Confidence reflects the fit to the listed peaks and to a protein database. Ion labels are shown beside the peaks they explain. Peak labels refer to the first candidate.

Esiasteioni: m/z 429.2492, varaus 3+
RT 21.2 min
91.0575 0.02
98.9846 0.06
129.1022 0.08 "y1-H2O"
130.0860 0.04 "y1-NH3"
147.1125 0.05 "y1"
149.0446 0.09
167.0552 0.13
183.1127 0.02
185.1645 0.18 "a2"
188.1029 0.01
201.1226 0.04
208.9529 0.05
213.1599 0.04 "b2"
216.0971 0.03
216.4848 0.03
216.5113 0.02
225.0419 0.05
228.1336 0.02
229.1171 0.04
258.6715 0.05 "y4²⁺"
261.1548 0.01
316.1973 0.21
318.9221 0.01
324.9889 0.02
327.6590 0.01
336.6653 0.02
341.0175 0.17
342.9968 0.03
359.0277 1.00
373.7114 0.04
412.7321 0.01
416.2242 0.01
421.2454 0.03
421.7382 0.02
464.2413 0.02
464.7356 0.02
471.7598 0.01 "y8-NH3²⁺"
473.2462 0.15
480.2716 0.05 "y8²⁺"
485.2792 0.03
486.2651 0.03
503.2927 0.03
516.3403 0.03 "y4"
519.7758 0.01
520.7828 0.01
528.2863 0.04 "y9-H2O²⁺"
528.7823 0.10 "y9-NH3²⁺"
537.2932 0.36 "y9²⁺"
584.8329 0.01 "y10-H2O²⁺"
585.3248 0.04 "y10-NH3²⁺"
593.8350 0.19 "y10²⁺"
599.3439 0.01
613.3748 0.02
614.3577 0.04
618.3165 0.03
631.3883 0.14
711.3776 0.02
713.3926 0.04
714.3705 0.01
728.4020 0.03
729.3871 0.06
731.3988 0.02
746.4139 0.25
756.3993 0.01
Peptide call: VLNTNIDGRRK, 98%
Mods: none | Theoretical neutral mass: 1284.7262 Da | Mass error: -0.4 ppm | Explained intensity: 29% | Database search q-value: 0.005 | Observed mass: 1284.726 Da | Order not fixed by the main ion series: T4-D7, G8-R10

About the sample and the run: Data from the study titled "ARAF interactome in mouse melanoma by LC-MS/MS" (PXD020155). Origin (species): Mus musculus. Sample details: strain: NRAS-mutated mouse melanoma cells; material: cultured melanoma cells; medium: HAM F-12 with 10% fetal bovine serum; extract: anti-ARAF immunoprecipitation, on-bead tryptic digest. Digestion was done with trypsin. These are HCD spectra acquired on Q Exactive HF-X.